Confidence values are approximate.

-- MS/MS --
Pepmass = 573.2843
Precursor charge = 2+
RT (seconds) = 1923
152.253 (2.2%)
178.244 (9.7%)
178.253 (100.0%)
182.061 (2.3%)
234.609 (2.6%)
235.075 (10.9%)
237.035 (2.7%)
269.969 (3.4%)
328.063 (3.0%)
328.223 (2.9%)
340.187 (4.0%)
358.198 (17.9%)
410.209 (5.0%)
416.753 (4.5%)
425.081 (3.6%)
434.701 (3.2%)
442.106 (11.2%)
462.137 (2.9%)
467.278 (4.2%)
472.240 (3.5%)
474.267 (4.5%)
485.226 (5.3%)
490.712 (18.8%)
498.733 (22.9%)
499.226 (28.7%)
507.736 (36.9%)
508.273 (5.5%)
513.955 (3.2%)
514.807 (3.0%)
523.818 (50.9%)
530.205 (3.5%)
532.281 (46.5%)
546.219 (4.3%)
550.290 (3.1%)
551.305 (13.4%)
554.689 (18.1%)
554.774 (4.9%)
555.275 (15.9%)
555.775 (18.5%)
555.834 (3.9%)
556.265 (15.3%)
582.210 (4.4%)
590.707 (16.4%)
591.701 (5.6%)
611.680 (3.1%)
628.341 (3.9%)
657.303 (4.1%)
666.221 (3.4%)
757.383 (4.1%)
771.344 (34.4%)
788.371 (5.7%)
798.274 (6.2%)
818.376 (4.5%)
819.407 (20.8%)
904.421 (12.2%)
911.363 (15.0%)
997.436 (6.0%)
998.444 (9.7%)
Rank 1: QLM(ox)ERNPEI, near certain
Modifications: oxidation on M3 | Calculated monoisotopic mass: 1144.5547 Da | Precursor mass error: -0.5 ppm | Share of listed intensity explained: 27% | Bonds covered: 6 of 8 | Protein match: Ubiquilin-4 (UBQLN4, Q9NRR5) | Position in protein: 227-235 | Neutral mass: 1144.554 Da | Order not fixed by the main ion series: Q1-L2, P7-E8
Ion assignments: b8²⁺ = 507.736 | b6-NH3 = 771.344 | b8-NH3²⁺ = 499.226 | b8-H2O²⁺ = 498.733 | y3 = 358.198 | y7 = 904.421 | b8-NH3 = 997.436 | b6 = 788.371 | y6 = 757.383 | b5-NH3 = 657.303 | y3-H2O = 340.187 | y5 = 628.341 | y4 = 472.240 | b7-NH3²⁺ = 434.701

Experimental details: Material from Homo sapiens was analysed. Recorded for this sample: strain: JY cell line. Protease: none. Fragmentation mode: CID.